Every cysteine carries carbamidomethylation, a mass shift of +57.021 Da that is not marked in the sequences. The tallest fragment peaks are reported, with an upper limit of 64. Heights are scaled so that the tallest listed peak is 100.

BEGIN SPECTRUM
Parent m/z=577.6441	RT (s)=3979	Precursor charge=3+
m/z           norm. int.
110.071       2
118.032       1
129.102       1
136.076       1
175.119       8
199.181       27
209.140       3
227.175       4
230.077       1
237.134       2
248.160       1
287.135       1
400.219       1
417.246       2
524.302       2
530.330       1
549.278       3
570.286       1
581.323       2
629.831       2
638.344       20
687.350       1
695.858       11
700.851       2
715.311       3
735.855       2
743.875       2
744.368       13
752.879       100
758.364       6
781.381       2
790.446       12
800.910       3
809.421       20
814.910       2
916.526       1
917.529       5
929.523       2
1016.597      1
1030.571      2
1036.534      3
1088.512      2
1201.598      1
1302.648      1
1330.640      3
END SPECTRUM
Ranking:
1. LINDNNTRPYILER (99%)
Modified residues: none; Monoisotopic mass: 1729.9111 Da; Precursor error: -0.4 ppm; Bond coverage: 10 of 13; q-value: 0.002; Protein's organism: Saccharomyces cerevisiae; Neutral mass: 1729.910 Da; Cleavage: one end was not made by the enzyme
Peak assignments: 175.12 y1 | 417.25 y3 | 530.33 y4 | 790.45 y6 | 524.30 y8(2+) | 581.32 y9(2+) | 638.34 y10(2+) | 695.86 y11(2+) | 752.88 y12(2+) | 809.42 y13(2+) | 227.18 b2 | 570.29 b5 | 1201.60 b10 | 287.14 y2-NH3 | 400.22 y3-NH3 | 929.52 y7-NH3 | 1030.57 y8-NH3 | 629.83 y10-NH3(2+) | 687.35 y11-NH3(2+) | 743.88 y12-H2O(2+) | 744.37 y12-NH3(2+) | 800.91 y13-NH3(2+) | 199.18 a2 | 230.08 int ND | 136.08 immonium Y

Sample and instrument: Origin (species): Saccharomyces cerevisiae. The proteins were cleaved with trypsin. Instrument of acquisition: Orbitrap Fusion Lumos.